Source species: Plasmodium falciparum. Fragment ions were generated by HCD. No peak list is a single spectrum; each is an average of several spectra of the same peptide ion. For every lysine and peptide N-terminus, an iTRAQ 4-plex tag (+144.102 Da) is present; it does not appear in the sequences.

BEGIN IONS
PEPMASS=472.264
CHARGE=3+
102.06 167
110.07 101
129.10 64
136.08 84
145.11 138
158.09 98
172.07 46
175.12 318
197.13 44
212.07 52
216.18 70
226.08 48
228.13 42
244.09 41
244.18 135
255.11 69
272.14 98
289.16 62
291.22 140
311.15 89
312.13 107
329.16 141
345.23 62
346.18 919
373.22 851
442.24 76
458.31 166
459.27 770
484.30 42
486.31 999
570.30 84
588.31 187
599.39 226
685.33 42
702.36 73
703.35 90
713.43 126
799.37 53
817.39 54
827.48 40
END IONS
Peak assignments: 175.12 -> y1 +R, 289.16 -> y2 +N, 346.18 -> y3 +G, 459.27 -> y4 +L, 588.31 -> y5 +E, 702.36 -> y6 +N, 244.18 -> b1 +V, 373.22 -> b2 +E, 486.31 -> b3 +I, 599.39 -> b4 +L, 713.43 -> b5 +N, 827.48 -> b6 +N, 158.09 -> y1-NH3, 272.14 -> y2-NH3, 329.16 -> y3-NH3, 442.24 -> y4-NH3, 570.30 -> y5-H2O, 685.33 -> y6-NH3, 799.37 -> y7-NH3, 216.18 -> a1, 345.23 -> a2, 458.31 -> a3, 172.07 -> int. GN, 226.08 -> int. NE-H2O, 228.13 -> int. LN, 244.09 -> int. NE, 102.06 -> imm(E), 145.11 -> cleaved tag
Potential peptides:
* VEILNNELGNR | firm
Mods: only the fixed ones | Formula: C57[13C]3H103N18[15N]O20 | Calculated mass: 1413.7698 Da | Bond coverage: 10 of 10